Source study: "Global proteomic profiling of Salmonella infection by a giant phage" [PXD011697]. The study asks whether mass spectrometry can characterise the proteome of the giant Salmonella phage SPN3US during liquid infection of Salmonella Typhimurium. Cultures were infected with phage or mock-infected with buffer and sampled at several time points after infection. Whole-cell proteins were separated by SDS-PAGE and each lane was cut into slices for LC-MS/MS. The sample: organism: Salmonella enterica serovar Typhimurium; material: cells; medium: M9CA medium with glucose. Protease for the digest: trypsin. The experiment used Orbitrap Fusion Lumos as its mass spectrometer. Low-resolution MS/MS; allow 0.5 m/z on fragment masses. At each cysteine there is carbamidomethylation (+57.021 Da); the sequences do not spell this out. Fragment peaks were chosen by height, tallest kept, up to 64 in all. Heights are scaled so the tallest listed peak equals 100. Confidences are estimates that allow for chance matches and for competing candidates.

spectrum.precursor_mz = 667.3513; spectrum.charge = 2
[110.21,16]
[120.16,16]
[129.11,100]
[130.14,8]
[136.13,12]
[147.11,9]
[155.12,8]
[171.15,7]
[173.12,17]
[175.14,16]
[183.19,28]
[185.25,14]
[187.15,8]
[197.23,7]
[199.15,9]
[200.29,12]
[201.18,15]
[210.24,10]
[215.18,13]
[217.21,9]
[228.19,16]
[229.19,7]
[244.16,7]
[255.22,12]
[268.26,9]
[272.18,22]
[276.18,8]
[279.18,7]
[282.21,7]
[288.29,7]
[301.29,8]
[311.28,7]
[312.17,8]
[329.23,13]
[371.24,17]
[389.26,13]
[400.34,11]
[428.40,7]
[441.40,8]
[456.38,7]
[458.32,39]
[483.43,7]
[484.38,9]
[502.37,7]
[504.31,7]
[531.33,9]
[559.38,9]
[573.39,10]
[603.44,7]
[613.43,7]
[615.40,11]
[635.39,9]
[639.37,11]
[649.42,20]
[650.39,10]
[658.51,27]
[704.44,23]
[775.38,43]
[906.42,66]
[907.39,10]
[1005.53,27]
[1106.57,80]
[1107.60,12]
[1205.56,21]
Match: KVTVMAMDSVPR, probability 0.99
Modifications: none
Theoretical neutral mass: 1332.6894 Da
Error: -1.0 ppm
Share of listed intensity explained: 55%
Bonds covered: 11 of 11
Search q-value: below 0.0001
Measured neutral mass: 1332.688 Da
Order taken from the database: none
Marked peaks: 175.14 y1, 200.29 a2, 210.24 b2-H2O, 228.19 b2, 255.22 y2-NH3, 272.18 y2, 301.29 a3, 311.28 b3-H2O, 312.17 b3-NH3, 329.23 b3, 371.24 y3, 400.34 a4, 428.40 b4, 441.40 y4-NH3, 458.32 y4, 531.33 a5, 559.38 b5, 573.39 y5, 603.44 y11 2+, 613.43 b6-NH3, 658.51 parent-H2O 2+, 704.44 y6, 775.38 y7, 906.42 y8, 907.39 y8 isotope, 1005.53 y9, 1106.57 y10, 1107.60 y10 isotope, 1205.56 y11